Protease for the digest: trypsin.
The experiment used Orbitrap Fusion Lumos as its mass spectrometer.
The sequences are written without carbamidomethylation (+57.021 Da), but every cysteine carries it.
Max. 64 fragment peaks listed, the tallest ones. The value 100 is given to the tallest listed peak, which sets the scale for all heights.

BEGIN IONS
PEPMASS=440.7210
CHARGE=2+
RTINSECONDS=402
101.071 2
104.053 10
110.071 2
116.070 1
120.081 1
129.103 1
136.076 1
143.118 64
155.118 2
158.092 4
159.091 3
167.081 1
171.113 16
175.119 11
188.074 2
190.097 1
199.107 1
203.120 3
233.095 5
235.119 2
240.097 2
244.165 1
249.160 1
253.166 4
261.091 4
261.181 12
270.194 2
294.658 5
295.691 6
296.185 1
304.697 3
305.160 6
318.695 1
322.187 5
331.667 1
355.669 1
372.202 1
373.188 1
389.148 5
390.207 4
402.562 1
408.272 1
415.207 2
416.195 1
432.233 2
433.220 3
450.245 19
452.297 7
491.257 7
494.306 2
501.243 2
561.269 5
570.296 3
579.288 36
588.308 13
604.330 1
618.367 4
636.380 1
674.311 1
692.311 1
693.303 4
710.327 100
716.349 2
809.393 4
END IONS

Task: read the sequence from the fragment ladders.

The precursor's neutral mass is 879.427 Da, given m/z 440.7210 and charge 2+.

Stepping through the y ions from the C-terminus, beginning from water plus a proton (19.018):
y1 175.119: +156.101 = R
y2 322.187: +147.068 = F
y3 450.245: +128.058 = Q
y4 579.288: +129.043 = E
y5 710.327: +131.039 = M
y6 809.393: +99.066 = V
Spacing between the final y ion and MH+: 71.04 = A

Spectrum assigned to AVMEQFR (calc. 879.427 Da).

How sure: 0.99
Matched peaks: 175.119: y1 | 322.187: y2 | 450.245: y3 | 579.288: y4 | 710.327: y5 | 355.669: y5(2+) | 809.393: y6 | 171.113: b2 | 158.092: y1-17 | 305.160: y2-17 | 432.233: y3-18 | 433.220: y3-17 | 692.311: y5-18 | 693.303: y5-17 | 143.118: a2 | 233.095: internal ME-28 | 261.091: internal ME | 389.148: internal MEQ | 101.071: immonium Q | 104.053: immonium M | 120.081: immonium F